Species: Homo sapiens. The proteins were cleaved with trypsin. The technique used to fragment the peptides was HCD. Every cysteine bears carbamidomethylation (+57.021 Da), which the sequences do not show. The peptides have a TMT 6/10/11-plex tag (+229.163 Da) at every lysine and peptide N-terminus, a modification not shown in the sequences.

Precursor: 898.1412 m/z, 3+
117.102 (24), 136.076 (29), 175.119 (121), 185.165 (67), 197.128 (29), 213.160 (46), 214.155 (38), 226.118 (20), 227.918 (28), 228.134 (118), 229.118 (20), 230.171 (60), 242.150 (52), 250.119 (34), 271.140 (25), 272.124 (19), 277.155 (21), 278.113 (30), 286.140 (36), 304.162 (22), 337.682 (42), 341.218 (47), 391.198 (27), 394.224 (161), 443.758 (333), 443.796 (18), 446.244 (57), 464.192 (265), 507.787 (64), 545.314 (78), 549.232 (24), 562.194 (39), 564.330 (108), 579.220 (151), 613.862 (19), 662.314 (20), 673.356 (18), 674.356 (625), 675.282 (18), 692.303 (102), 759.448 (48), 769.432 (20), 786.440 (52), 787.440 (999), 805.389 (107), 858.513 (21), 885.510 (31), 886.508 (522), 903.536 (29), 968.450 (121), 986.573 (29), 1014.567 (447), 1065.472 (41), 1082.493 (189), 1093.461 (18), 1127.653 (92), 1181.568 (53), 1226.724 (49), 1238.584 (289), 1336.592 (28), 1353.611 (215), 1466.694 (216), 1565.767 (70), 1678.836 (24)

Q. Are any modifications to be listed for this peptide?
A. No, none to report.

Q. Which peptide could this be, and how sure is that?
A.
1. SEVELVQLVIDGVNYLIDCER	99%

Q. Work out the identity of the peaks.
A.
* 136.076 = Imm-Y
* 175.119 = y_1
* 185.165 = internal-LV-CO
* 213.160 = internal-LV
* 214.155 = internal-QL-CO
* 228.134 = internal-VQ
* 229.118 = internal-EV
* 230.171 = cleaved tag
* 242.150 = internal-QL
* 250.119 = internal-NY-CO
* 271.140 = internal-GVN
* 272.124 = internal-DGV
* 277.155 = internal-YL
* 278.113 = internal-NY
* 286.140 = internal-IDG
* 304.162 = y_2
* 341.218 = internal-LVQ
* 391.198 = internal-NYL
* 446.244 = b_2
* 464.192 = y_3
* 545.314 = b_3
* 562.194 = y_4-NH3
* 579.220 = y_4
* 674.356 = b_4
* 675.282 = y_5-NH3
* 692.303 = y_5
* 759.448 = a_5
* 769.432 = b_5-H2O
* 787.440 = b_5
* 805.389 = y_6
* 858.513 = a_6
* 886.508 = b_6
* 968.450 = y_7
* 986.573 = a_7
* 1014.567 = b_7
* 1065.472 = y_8-NH3
* 1082.493 = y_8
* 1127.653 = b_8
* 1181.568 = y_9
* 1226.724 = b_9
* 1238.584 = y_10
* 1336.592 = y_11-NH3
* 1353.611 = y_11
* 1466.694 = y_12
* 1565.767 = y_13
* 1678.836 = y_14

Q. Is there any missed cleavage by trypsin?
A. No missed cleavages.